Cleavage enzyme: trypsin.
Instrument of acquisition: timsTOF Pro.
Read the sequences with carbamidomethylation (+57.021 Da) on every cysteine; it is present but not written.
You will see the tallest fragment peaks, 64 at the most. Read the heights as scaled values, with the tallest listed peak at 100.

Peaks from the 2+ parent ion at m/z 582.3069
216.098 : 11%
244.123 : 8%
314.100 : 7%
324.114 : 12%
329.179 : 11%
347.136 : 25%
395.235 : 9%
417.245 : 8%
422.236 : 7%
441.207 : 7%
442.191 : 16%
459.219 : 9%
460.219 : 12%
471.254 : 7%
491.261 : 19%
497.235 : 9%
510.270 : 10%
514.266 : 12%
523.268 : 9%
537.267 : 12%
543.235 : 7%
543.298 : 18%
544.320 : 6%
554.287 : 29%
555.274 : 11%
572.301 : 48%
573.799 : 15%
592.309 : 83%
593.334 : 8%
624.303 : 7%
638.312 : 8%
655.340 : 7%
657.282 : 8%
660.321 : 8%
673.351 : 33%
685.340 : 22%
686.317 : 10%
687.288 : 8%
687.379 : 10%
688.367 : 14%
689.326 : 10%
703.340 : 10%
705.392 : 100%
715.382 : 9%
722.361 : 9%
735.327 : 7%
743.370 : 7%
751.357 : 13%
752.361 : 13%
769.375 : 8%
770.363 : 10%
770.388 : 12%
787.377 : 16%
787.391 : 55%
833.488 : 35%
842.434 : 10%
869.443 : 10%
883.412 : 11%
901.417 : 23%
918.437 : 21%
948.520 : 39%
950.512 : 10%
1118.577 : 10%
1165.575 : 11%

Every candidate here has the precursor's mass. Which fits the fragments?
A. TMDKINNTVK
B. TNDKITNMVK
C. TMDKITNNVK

B (TNDKITNMVK).

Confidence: firm
Identified fragments: 216.098 = b2 | 314.100 = b3-NH3 | 329.179 = int ITN | 347.136 = int TNM | 417.245 = y7^2+ | 441.207 = b4-H2O | 442.191 = b4-NH3 | 459.219 = b4 | 460.219 = int ITNM | 471.254 = int NDKI | 491.261 = y4 | 523.268 = y9-NH3^2+ | 554.287 = b5-H2O | 555.274 = b5-NH3 | 572.301 = b5 | 573.799 = prec-NH3^2+ | 592.309 = y5 | 655.340 = b6-H2O | 673.351 = b6 | 687.379 = y6-H2O | 688.367 = y6-NH3 | 705.392 = y6 | 769.375 = b7-H2O | 770.363 = b7-NH3 | 787.391 = b7 | 833.488 = y7 | 918.437 = b8 | 948.520 = y8